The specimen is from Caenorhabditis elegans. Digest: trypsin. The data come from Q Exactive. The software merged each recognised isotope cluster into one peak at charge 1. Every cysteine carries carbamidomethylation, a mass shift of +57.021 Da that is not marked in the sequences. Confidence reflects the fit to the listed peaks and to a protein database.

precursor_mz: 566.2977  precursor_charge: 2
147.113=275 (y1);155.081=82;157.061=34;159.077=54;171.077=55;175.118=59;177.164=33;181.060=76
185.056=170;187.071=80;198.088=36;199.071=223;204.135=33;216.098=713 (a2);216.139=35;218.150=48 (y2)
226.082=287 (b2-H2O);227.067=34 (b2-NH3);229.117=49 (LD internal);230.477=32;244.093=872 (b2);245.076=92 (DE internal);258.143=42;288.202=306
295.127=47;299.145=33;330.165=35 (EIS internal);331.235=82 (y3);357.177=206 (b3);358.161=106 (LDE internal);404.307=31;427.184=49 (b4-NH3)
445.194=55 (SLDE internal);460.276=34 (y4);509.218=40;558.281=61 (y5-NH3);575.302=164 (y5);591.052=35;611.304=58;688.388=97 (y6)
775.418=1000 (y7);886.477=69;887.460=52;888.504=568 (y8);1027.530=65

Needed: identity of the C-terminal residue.
Lysine, written K.

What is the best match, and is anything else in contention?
{"NEISLDELAK": 0.99}

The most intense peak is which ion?
It is y7 at m/z 775.418: the last 7 residues (SLDELAK), charge 1+.